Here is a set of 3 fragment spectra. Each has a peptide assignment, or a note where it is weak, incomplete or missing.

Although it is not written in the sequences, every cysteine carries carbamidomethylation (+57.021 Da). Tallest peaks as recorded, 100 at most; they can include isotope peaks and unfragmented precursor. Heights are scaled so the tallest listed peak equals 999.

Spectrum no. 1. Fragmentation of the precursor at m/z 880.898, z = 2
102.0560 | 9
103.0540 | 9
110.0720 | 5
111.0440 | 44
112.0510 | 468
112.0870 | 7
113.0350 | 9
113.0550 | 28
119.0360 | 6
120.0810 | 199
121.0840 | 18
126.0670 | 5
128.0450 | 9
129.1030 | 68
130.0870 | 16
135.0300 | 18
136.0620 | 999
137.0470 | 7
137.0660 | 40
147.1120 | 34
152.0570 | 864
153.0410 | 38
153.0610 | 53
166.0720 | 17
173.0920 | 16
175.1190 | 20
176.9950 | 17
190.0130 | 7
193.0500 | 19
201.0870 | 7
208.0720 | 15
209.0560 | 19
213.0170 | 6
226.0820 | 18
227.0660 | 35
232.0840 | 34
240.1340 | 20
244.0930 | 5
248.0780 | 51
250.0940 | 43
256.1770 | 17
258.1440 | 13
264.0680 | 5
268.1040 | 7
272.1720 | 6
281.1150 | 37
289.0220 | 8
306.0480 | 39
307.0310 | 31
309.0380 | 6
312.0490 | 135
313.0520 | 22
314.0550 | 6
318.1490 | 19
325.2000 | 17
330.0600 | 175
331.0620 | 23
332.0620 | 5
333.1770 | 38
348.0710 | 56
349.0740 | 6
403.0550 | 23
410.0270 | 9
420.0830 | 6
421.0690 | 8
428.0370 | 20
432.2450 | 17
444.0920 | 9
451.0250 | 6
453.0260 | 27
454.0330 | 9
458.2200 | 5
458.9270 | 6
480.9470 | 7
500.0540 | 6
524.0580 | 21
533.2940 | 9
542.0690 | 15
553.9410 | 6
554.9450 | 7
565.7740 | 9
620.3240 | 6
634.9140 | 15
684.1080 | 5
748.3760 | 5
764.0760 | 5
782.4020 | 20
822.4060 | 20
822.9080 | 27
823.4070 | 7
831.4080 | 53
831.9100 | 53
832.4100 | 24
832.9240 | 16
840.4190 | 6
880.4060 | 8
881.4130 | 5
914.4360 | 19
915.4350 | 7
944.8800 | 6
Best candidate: RVS[Phospho]GTSTQDQSTVGEK isolated at M+1
Confidence: 0.30
Not ruled out: RVSGTS[Phospho]TQDQSTVGEK isolated at M+1, 0.25; RVSGTST[Phospho]QDQSTVGEK isolated at M+1, 0.15; RVSGT[Phospho]STQDQSTVGEK isolated at M+1, 0.15
Localization is not certain.
From protein: Plasma membrane phosphatase required for sodium stress response (NCU08380, V5IR54); Organism: Neurospora crassa; Observed mass: 1759.781 Da (M+1 peak)
What each peak is, taking the likeliest candidate:
m/z 147.1120: y1
m/z 333.1770: y3
m/z 432.2450: y4
m/z 533.2940: y5
m/z 620.3240: y6
m/z 748.3760: y7
m/z 256.1770: b2
m/z 129.1030: y1-H2O
m/z 130.0870: y1-NH3
m/z 258.1440: y2-H2O
m/z 325.2000: b3-H3PO4
m/z 914.4360: b9-H3PO4
m/z 831.4080: precursor-H3PO4++
m/z 102.0560: imm(E)
m/z 112.0870: imm(R-NH3)
m/z 831.9100: precursor-H3PO4++ iso1
m/z 832.4100: precursor-H3PO4++ iso2
m/z 915.4350: b9-H3PO4 iso1

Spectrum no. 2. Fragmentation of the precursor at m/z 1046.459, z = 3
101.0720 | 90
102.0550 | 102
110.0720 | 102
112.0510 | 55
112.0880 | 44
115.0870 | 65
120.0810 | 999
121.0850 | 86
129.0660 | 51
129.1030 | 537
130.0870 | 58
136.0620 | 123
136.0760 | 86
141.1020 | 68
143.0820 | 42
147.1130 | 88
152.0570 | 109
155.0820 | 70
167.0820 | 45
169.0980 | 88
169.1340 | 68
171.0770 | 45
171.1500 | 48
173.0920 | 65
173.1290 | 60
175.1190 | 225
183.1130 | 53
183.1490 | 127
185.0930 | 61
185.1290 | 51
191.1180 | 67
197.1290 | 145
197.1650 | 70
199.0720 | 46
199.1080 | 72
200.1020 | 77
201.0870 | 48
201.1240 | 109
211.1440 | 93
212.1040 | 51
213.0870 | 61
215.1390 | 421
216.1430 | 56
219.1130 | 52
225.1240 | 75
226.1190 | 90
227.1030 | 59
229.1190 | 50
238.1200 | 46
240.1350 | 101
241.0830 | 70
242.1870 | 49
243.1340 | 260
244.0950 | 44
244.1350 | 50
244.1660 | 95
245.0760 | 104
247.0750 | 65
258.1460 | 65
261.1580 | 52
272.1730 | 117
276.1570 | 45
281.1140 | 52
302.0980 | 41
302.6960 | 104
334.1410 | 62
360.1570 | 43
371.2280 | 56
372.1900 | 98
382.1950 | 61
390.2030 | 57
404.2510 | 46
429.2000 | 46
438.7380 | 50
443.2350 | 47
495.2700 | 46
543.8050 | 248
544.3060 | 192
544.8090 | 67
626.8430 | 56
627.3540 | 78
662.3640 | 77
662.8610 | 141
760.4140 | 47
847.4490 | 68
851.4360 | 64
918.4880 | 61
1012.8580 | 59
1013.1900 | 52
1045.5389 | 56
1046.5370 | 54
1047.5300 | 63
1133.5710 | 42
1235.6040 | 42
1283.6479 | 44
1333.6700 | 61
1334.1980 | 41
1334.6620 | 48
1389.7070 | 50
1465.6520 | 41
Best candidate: ELFADDEEDTLS[Phospho]LLDDSTEASNEIKEK isolated at M+1
Confidence: 0.60
Not ruled out: ELFADDEEDT[Phospho]LSLLDDSTEASNEIKEK isolated at M+1, 0.25
Localization is not certain.
From protein: COPII coat assembly protein sec16 (sec16, Q9HEC9); Organism: Neurospora crassa; Observed mass: 3136.355 Da (M+1 peak)
What each peak is, taking the likeliest candidate:
m/z 147.1130: y1
m/z 276.1570: y2
m/z 404.2510: y3
m/z 760.4140: y6
m/z 847.4490: y7
m/z 918.4880: y8
m/z 1235.6040: y11
m/z 1465.6520: y13
m/z 243.1340: b2
m/z 390.2030: b3
m/z 129.1030: y1-H2O
m/z 130.0870: y1-NH3
m/z 258.1460: y2-H2O
m/z 225.1240: b2-H2O
m/z 372.1900: b3-H2O
m/z 443.2350: b4-H2O
m/z 102.0550: a1
m/z 215.1390: a2
m/z 302.0980: int. ADD
m/z 334.1410: int. FAD
m/z 371.2280: int. EIK
m/z 120.0810: imm(F)
m/z 121.0850: imm(F) iso1
m/z 216.1430: a2 iso1
m/z 244.1350: b2 iso1

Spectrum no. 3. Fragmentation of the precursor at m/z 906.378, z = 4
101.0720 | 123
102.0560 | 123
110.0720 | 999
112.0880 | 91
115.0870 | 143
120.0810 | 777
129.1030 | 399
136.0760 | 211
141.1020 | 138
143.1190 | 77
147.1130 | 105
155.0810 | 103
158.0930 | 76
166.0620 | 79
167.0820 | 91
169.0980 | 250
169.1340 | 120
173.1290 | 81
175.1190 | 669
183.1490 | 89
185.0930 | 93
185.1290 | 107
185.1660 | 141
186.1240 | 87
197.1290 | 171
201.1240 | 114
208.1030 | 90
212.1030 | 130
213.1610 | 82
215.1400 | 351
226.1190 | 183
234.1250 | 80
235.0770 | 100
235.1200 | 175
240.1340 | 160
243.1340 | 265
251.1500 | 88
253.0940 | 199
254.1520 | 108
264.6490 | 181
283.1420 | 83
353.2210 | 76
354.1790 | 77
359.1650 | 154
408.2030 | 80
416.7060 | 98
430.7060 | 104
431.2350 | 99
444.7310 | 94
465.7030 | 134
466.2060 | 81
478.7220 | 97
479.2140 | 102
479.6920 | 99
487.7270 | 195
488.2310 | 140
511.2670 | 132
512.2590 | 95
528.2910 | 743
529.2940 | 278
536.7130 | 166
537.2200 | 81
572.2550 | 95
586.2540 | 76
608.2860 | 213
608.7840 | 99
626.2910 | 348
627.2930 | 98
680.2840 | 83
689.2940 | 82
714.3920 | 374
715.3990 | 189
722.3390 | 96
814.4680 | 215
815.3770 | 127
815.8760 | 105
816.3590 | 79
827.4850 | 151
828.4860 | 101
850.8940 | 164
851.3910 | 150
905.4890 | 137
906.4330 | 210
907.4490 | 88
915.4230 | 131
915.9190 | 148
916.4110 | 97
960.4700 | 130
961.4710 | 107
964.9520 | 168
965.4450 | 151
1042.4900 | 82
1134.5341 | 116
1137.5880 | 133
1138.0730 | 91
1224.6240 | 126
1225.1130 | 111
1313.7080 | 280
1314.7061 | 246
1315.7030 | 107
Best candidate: ELLHDEQEMHDAM[Oxidation]VEAGEIDS[Phospho]EEEREALDR isolated at M+1
Confidence: 0.55
Not ruled out: ELLHDEQEM[Oxidation]HDAMVEAGEIDS[Phospho]EEEREALDR isolated at M+1, 0.30
Localization is not certain.
From protein: Small nucleolar ribonucleoprotein complex subunit Utp14 (NCU07058, Q7S5V9); Organism: Neurospora crassa; Observed mass: 3621.483 Da (M+1 peak)
What each peak is, taking the likeliest candidate:
m/z 175.1190: y1
m/z 444.7310: y7++
m/z 243.1340: b2
m/z 689.2940: b11++
m/z 158.0930: y1-NH3
m/z 608.2860: y10-H3PO4++
m/z 722.3390: y12-H3PO4++
m/z 815.3770: y14-H3PO4++
m/z 850.8940: y15-H3PO4++
m/z 964.9520: y17-H3PO4++
m/z 680.2840: b11-H2O++
m/z 102.0560: a1
m/z 215.1400: a2
m/z 101.0720: imm(Q)
m/z 110.0720: imm(H)
m/z 112.0880: imm(R-NH3)
m/z 608.7840: y10-H3PO4++ iso1
m/z 815.8760: y14-H3PO4++ iso1
m/z 851.3910: y15-H3PO4++ iso1
m/z 965.4450: y17-H3PO4++ iso1

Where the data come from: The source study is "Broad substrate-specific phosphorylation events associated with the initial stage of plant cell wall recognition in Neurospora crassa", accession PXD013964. The biological source of the sample is Neurospora crassa. The sample was digested using trypsin. The mass spectrometer was Q Exactive.